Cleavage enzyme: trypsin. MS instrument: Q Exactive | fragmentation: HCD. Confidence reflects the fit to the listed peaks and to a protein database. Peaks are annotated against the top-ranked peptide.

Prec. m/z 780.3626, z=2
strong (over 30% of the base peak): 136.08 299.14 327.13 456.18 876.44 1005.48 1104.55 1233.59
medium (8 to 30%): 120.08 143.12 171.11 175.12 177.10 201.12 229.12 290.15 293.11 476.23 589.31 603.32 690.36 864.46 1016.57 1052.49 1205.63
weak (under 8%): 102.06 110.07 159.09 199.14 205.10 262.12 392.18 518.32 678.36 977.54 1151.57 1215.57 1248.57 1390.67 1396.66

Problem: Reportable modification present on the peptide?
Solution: No, none to report.

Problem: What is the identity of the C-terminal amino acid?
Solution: The residue is arginine (R).

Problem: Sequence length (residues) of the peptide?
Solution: Number of residues: 11.

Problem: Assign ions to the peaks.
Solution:
a2	299.14
Y immonium	136.08
y9	1233.59
b2	327.13
y6	876.44
y8	1104.55
b3	456.18
y1	175.12
y5	690.36
internal-ID-CO	201.12
internal-YE	293.11
internal-ID	229.12
y3	476.23
y4	589.31
y2	290.15
y9-H2O	1215.57
E immonium	102.06
W immonium	159.09
y10	1396.66

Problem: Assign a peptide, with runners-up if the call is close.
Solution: YYEIDWTLWDR
Reliability: 0.99

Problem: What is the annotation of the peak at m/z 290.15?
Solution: At m/z 290.15: y2, corresponding to the last 2 residues (DR), charge 1+.

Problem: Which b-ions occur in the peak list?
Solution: b2 and b3.

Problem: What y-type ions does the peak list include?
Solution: y1, y2, y3, y4, y5, y6, y8, y9 and y10.

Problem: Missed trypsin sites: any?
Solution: Missed cleavages: none.